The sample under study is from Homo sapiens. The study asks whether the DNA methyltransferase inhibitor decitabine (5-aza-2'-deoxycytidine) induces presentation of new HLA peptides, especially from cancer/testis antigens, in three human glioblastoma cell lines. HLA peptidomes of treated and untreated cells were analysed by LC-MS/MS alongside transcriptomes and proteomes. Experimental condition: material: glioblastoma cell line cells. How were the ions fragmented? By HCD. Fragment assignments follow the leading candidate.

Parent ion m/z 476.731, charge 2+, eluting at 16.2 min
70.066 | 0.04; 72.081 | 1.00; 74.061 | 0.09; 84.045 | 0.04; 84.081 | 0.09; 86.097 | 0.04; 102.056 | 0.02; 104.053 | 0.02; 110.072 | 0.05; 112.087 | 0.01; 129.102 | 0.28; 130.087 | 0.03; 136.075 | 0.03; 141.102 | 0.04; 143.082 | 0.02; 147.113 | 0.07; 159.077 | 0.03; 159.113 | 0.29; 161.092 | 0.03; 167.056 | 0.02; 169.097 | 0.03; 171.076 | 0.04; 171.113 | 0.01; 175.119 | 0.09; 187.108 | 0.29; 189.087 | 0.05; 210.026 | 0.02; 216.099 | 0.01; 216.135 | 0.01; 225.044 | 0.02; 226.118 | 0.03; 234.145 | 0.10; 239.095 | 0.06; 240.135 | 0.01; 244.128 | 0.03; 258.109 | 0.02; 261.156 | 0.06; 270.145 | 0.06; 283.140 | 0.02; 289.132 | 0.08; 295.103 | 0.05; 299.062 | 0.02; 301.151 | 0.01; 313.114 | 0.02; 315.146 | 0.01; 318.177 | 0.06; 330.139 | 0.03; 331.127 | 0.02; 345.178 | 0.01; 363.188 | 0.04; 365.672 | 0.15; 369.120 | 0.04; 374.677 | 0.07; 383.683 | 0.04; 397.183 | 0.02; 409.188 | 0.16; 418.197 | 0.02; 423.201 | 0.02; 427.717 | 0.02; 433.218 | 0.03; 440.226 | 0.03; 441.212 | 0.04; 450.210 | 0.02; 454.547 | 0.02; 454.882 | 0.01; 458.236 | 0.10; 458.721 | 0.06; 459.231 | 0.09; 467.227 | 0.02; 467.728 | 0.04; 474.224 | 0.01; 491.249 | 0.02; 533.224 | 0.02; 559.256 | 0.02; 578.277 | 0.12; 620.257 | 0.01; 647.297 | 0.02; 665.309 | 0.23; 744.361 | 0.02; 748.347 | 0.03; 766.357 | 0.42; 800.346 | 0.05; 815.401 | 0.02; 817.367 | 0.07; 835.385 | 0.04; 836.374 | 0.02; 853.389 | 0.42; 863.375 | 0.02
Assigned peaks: 72.081 Imm-V | 853.389 y_8 | 766.357 y_7 | 159.113 a_2 | 187.108 b_2 | 129.102 y_1-H2O | 665.309 y_6 | 578.277 y_5 | 234.145 y_2 | 84.081 Imm-K-NH3 | 74.061 Imm-T | 147.113 y_1 | 374.677 y_7-H2O^2 | 270.145 b_3-H2O | 189.087 int. ST | 467.728 p-H2O^2 | 84.045 Imm-E-H2O | 383.683 y_7^2 | 835.385 y_8-H2O | 363.188 y_3 | 171.076 int. ST-H2O | 161.092 int. ST-CO | 748.347 y_7-H2O | 169.097 b_2-H2O | 130.087 y_1-NH3 | 491.249 y_4 | 102.056 Imm-E | 418.197 y_8-H2O^2 | 647.297 y_6-H2O | 258.109 int. QE | 474.224 y_4-NH3 | 216.099 int. SQ | 345.178 y_3-H2O | 216.135 y_2-H2O
Putative peptide: VSTSSQESK
P(correct): 90%
Lower-ranked matches: none
Chemical formula: C37H65N11O18 | Calculated monoisotopic mass: 951.4509 Da | Matched intensity: 67% | Bonds covered: 8 of 8 | Neutral mass: 951.447 Da